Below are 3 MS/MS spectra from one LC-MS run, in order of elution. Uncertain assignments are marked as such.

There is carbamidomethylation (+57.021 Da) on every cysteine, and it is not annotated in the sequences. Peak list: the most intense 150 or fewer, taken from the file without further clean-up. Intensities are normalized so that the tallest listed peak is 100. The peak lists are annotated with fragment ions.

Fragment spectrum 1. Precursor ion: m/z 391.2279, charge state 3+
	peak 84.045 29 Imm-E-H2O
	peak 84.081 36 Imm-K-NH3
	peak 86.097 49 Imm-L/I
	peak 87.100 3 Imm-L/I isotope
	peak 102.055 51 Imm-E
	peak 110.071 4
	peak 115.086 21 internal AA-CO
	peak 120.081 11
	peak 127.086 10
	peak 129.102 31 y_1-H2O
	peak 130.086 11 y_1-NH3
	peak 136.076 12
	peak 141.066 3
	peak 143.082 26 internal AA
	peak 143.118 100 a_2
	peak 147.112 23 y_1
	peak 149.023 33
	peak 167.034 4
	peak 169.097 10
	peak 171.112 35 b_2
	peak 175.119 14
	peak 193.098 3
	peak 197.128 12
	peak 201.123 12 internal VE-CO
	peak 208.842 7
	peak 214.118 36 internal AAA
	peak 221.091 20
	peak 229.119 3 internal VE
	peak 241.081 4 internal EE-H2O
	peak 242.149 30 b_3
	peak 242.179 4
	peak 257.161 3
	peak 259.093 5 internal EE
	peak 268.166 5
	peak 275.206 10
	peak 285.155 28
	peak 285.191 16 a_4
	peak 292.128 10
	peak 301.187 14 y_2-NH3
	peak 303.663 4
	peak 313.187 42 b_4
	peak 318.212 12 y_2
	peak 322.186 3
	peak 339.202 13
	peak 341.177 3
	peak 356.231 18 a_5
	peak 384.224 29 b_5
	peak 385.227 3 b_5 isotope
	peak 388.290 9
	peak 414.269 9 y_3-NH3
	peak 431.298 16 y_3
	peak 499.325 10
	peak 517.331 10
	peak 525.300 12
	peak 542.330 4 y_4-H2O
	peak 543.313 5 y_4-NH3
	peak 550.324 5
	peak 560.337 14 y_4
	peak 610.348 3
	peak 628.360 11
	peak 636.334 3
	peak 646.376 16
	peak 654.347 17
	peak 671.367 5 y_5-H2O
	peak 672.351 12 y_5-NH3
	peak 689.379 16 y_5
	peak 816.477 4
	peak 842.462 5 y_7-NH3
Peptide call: AVAAAVEELK[Carbamyl]K 0.90
Mods: carbamylation on K10; Calculated mass: 1170.6608 Da; Mass error: +0.9 ppm; Residues whose order the peaks leave open: A1-V2

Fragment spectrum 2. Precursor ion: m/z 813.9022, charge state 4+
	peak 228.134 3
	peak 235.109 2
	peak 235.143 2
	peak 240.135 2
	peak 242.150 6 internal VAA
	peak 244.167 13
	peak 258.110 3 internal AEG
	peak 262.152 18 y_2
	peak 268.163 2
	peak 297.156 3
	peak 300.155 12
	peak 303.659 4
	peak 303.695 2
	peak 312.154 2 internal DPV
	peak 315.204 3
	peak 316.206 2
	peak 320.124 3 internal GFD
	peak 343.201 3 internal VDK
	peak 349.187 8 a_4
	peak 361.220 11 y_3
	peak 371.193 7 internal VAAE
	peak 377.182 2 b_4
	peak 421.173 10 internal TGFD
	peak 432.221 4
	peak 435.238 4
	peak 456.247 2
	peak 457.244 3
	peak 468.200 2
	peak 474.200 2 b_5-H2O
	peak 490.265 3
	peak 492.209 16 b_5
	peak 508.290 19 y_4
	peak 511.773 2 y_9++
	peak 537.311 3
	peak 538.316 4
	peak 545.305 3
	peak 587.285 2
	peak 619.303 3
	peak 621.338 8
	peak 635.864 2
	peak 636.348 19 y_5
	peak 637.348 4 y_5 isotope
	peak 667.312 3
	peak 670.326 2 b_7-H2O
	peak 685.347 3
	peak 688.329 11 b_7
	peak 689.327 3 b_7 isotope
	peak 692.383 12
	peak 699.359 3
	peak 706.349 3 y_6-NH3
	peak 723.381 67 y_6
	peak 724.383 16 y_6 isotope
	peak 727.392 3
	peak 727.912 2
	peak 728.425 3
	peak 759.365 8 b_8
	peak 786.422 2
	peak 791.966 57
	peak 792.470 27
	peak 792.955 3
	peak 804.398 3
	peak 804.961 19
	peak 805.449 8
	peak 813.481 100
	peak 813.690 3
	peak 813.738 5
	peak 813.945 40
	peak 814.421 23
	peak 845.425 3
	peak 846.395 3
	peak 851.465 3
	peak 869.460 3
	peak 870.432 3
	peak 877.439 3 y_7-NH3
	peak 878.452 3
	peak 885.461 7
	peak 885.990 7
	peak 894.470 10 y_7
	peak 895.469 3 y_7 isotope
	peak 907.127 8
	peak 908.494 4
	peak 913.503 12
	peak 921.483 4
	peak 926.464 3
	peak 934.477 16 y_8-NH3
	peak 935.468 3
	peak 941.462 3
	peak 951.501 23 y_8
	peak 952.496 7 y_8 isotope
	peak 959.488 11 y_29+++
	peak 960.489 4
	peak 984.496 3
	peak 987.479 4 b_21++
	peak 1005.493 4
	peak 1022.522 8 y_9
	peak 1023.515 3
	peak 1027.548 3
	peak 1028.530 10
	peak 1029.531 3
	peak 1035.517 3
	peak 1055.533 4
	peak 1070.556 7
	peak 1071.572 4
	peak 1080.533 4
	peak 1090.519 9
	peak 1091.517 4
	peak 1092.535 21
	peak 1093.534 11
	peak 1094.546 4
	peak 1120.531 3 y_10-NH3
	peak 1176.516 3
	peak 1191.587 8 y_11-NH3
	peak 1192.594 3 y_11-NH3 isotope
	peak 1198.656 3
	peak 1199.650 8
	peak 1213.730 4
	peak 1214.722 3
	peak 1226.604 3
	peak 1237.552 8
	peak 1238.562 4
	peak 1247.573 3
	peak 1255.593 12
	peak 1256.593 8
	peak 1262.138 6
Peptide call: ATGFDPVAAEGGSASVDKIEAAADAGK[Carbamyl]SQFVSR 0.40

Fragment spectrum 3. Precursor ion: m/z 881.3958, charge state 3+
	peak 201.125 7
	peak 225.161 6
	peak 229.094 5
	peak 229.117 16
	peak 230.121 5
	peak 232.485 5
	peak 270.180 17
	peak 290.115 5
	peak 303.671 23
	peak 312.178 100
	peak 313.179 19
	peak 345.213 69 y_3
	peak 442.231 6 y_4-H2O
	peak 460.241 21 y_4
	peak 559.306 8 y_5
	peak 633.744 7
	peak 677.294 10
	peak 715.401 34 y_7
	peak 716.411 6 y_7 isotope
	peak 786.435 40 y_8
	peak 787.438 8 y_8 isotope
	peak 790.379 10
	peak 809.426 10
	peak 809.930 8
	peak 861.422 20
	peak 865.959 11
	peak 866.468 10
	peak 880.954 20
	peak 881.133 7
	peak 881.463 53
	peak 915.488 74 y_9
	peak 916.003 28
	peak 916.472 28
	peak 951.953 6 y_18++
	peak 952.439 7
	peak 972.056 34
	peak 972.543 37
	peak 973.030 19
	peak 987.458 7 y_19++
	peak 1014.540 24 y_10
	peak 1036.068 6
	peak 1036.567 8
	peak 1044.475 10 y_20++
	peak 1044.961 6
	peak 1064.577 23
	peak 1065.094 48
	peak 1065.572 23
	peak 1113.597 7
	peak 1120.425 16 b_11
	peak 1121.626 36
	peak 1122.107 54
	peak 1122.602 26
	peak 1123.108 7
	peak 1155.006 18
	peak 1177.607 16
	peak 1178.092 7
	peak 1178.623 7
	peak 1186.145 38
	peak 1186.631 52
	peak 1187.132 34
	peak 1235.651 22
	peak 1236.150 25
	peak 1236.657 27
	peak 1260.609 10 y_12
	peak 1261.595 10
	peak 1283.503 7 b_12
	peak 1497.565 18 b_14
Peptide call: GNYGYNAATGEYVDMVEAGVVDPTK + a sodium ion in place of a proton (+21.982 Da) (site open) 0.90

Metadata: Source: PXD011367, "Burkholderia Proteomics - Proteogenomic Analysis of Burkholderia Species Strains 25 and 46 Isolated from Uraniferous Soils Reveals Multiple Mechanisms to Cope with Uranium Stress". Sample source (organism): Burkholderia sp. H5.7(2011). The sample was digested using trypsin. MS instrument: Q Exactive.